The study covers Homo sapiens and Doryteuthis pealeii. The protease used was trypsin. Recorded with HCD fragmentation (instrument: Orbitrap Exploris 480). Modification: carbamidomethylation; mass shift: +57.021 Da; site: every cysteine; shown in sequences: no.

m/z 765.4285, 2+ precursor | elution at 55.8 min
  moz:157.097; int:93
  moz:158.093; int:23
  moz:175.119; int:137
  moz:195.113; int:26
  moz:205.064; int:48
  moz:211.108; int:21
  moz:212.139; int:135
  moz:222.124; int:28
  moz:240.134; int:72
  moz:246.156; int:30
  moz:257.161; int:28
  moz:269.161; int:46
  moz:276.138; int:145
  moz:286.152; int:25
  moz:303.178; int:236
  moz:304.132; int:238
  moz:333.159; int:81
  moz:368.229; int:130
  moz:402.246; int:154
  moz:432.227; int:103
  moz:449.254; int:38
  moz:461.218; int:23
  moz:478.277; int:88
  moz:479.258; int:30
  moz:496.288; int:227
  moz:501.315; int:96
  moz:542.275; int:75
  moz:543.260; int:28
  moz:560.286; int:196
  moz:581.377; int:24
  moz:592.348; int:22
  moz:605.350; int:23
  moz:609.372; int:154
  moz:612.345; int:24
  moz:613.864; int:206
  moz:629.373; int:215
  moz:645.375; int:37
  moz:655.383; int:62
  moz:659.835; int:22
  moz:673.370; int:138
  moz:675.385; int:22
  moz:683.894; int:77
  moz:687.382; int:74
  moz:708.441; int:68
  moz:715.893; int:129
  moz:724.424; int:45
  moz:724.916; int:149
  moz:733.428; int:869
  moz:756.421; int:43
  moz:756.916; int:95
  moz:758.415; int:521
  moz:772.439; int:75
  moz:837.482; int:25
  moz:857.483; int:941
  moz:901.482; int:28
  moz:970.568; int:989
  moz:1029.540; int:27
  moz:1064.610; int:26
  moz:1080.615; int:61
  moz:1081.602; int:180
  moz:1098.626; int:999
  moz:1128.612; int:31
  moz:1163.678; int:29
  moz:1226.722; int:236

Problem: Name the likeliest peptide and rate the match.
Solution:
#1 VGM[Oxidation]KQIVEQVVGAR, probability 0.99

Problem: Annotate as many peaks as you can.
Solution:
157.097  b2
158.093  y1-NH3
175.119  y1
205.064  internal GM[Oxidation]
240.134  b3-CH4SO
246.156  y2
257.161  internal KQ
276.138  a3
286.152  y3-NH3
303.178  y3
304.132  b3
333.159  internal GM[Oxidation]K
368.229  b4-CH4SO
402.246  y4
432.227  b4
461.218  internal GM[Oxidation]KQ
496.288  b5-CH4SO
501.315  y5
542.275  b5-H2O
543.260  b5-NH3
560.286  b5
605.350  y11-NH3++
609.372  b6-CH4SO
612.345  y6-NH3
613.864  y11++
629.373  y6
645.375  a6
655.383  y12-CH4SO++
673.370  b6
683.894  y13-CH4SO++
687.382  y12++
708.441  b7-CH4SO
715.893  y13++
733.428  precursor-CH4SO++
756.421  precursor-H2O++
756.916  precursor-NH3++
758.415  y7
772.439  b7
837.482  b8-CH4SO
857.483  y8
901.482  b8
970.568  y9
1029.540  b9
1064.610  b10-CH4SO
1080.615  y10-H2O
1081.602  y10-NH3
1098.626  y10
1128.612  b10
1163.678  b11-CH4SO
1226.722  y11

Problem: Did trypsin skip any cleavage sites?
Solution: 1 skipped, after K4.

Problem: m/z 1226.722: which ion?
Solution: You are looking at y11 at m/z 1226.722, which corresponds to the last 11 residues (KQIVEQVVGAR), charge 1+.

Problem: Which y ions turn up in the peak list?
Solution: y1, y2, y3, y4, y5, y6, y7, y8, y9, y10, y11, y12 and y13.